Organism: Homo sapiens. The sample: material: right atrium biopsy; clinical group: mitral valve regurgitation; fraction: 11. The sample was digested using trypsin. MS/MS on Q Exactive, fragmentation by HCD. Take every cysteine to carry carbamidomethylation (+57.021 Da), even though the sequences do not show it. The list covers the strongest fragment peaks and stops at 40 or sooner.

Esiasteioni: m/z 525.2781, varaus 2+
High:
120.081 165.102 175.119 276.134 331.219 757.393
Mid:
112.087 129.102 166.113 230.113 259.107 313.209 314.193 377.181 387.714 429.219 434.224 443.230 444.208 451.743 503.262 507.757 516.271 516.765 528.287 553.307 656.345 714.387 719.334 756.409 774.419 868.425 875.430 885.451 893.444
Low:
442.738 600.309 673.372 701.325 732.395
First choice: FQTQVDRR
How sure: 0.99
PTMs: none
Error: +0.2 ppm
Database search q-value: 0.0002
Taxon: Homo sapiens
Annotated peaks:
F immonium: 120.08
y2: 331.22
y1: 175.12
y6-NH3: 757.39
b2: 276.13
precursor-H2O²⁺: 516.27
y2-H2O: 313.21
y6²⁺: 387.71
y6: 774.42
b2-NH3: 259.11
y7²⁺: 451.74
precursor-NH3²⁺: 516.77
int. QT: 230.11
int. TQVD: 444.21
b6: 719.33
b7: 875.43
y2-NH3: 314.19
y6-H2O: 756.41
b3: 377.18
y5-NH3: 656.35
y3-NH3: 429.22
y4-NH3: 528.29
y7-NH3²⁺: 443.23
R-NH3 immonium: 112.09
y7-NH3: 885.45
y7-H2O²⁺: 442.74
y5: 673.37
b6-H2O: 701.33